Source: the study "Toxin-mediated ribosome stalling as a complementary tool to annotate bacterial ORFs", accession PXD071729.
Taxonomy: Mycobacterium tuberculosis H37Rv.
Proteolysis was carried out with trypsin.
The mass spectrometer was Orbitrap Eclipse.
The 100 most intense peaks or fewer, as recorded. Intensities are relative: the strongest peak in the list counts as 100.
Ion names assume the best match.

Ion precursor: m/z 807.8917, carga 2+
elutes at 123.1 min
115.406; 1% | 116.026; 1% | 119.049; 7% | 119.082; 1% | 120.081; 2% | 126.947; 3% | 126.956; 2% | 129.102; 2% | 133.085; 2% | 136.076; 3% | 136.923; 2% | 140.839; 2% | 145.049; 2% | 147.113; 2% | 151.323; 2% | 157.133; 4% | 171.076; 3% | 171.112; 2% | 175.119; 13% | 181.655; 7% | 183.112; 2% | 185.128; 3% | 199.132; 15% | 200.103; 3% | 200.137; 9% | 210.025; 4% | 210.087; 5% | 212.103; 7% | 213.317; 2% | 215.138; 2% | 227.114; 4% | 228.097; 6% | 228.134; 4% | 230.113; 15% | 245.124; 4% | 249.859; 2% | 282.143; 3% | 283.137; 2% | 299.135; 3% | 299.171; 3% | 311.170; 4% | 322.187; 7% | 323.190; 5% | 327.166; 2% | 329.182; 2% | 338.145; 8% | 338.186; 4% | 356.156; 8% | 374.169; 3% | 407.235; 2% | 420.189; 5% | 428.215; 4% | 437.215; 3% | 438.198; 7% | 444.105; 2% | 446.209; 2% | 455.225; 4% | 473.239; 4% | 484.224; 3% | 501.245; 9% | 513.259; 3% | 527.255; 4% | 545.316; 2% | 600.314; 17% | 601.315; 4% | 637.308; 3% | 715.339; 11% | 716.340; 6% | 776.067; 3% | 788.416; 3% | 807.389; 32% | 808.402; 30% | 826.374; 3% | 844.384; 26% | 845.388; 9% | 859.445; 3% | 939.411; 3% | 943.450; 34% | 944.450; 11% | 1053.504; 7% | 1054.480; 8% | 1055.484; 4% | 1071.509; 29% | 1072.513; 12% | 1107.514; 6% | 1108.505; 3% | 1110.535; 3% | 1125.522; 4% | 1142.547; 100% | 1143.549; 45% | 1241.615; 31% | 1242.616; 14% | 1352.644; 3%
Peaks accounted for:
175.119 → y1 +R
338.186 → y2 +Y
501.245 → y3 +Y
600.314 → y4 +V
715.339 → y5 +D
844.384 → y6 +E
943.450 → y7 +V
1071.509 → y8 +Q
1142.547 → y9 +A
1241.615 → y10 +V
374.169 → b4
473.239 → b5 +V
826.374 → y6-18
1053.504 → y8-18
1054.480 → y8-17
1125.522 → y9-17
1352.644 → y11-17
228.097 → b3-18
356.156 → b4-18
455.225 → b5-18
171.112 → internal-VA
200.103 → internal-AQ
212.103 → internal-TQ-18
228.134 → internal-QV
230.113 → internal-TQ
299.171 → internal-QVA
311.170 → internal-TQV-18
329.182 → internal-TQV
428.215 → internal-AQVE
136.076 → Imm-Y
601.315 → y4 isotope
716.340 → y5 isotope
845.388 → y6 isotope
944.450 → y7 isotope
1055.484 → y8-17 isotope
1072.513 → y8 isotope
1143.549 → y9 isotope
1242.616 → y10 isotope
Sequence: GSTQVAQVEDVYYR
Chance of being right: 99%
Could also be: none close
Molecular formula: C70H107N19O25; Monoisotopic mass: 1613.7686 Da; Precursor error: +0.2 ppm; Intensity explained: 66%; Bonds covered: 10 of 13; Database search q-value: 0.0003; Species: Mycobacterium tuberculosis; Neutral mass: 1613.769 Da